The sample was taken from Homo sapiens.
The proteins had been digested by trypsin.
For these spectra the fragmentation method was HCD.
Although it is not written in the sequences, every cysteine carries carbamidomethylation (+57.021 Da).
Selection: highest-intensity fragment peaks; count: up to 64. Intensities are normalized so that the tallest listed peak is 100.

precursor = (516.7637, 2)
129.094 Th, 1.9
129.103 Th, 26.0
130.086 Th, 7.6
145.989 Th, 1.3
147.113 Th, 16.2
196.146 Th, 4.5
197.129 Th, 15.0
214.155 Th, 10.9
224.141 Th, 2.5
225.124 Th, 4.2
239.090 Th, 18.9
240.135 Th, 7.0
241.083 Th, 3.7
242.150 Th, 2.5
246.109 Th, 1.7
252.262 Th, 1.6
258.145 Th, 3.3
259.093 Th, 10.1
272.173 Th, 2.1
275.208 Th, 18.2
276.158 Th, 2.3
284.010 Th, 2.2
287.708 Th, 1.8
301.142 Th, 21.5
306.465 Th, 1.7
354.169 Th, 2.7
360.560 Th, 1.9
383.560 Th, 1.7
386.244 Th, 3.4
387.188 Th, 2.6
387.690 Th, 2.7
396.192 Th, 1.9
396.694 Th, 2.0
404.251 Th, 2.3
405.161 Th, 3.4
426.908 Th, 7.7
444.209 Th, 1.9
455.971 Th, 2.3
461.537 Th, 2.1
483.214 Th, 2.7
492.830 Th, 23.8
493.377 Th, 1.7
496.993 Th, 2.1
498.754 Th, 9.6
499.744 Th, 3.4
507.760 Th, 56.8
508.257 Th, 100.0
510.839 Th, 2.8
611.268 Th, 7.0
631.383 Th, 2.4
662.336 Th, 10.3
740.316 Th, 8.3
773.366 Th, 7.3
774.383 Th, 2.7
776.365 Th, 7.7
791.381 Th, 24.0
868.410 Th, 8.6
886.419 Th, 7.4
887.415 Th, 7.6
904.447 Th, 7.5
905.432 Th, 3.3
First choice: QLEEEEKK
ID confidence: almost certain, 99%
Other contenders: none found
Modifications: none
Mass error: -0.6 ppm
Intensity explained: 67%
Source protein: M-phase phosphoprotein 6 (MPHOSPH6, Q99547)
Residues: 30-37
Peaks accounted for: 129.103 is y1-H2O, 130.086 is y1-NH3, 147.113 is y1, 214.155 is a2, 224.141 is b2-H2O, 225.124 is b2-NH3, 241.083 is internal EE-H2O, 242.150 is b2, 258.145 is y4-H2O++, 259.093 is internal EE, 275.208 is y2, 354.169 is b3-NH3, 386.244 is y3-H2O, 387.188 is y6-H2O++, 396.192 is y6++, 404.251 is y3, 483.214 is b4-NH3, 507.760 is precursor-H2O++, 508.257 is precursor-NH3++, 611.268 is b5-H2O, 662.336 is y5, 740.316 is b6-H2O, 773.366 is y6-H2O, 791.381 is y6, 868.410 is b7-H2O, 886.419 is b7, 887.415 is b7 iso1